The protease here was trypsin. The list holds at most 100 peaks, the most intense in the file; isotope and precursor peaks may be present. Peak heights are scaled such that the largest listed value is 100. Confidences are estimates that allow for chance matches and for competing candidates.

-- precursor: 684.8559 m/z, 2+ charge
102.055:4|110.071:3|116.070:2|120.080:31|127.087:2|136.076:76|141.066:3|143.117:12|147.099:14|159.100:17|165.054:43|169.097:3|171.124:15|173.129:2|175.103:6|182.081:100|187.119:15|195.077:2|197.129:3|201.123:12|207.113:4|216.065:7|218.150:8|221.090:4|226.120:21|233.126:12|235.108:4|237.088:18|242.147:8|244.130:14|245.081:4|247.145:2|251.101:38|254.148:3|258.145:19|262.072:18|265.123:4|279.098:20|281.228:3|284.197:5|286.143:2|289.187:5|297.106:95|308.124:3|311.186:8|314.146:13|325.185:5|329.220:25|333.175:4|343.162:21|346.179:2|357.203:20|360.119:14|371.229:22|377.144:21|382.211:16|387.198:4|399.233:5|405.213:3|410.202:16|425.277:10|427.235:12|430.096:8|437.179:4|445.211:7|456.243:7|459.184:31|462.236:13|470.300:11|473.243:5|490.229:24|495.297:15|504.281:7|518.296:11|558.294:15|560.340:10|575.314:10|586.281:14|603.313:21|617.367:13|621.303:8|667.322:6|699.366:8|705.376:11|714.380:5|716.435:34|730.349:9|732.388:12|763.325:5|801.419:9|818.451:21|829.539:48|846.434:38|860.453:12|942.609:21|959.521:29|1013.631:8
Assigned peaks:
182.08 y1 +Y
297.11 y2 +D
244.13 b3 +VSG
470.30 b5 +IL
617.37 b6 +F
732.39 b7 +D
846.43 b8 +N
959.52 b9 +I
279.10 y2-H2O
169.10 b2-H2O
226.12 b3-H2O
714.38 b7-H2O
258.15 internal SGI
284.20 internal GIL
343.16 internal DNI
371.23 internal SGIL
377.14 internal FDN
456.24 internal DNII
490.23 internal LFDN
120.08 Imm-F
136.08 Imm-Y
Peptide: VSGILFDNIIDY
Probability: 0.99
Competing matches: n/a
PTMs: none; Chemical formula: C64H97N13O20; Monoisotopic mass: 1367.6973 Da; Share of listed intensity explained: 42%; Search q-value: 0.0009; Precursor neutral mass: 1367.697 Da; Specificity: one end was not made by the enzyme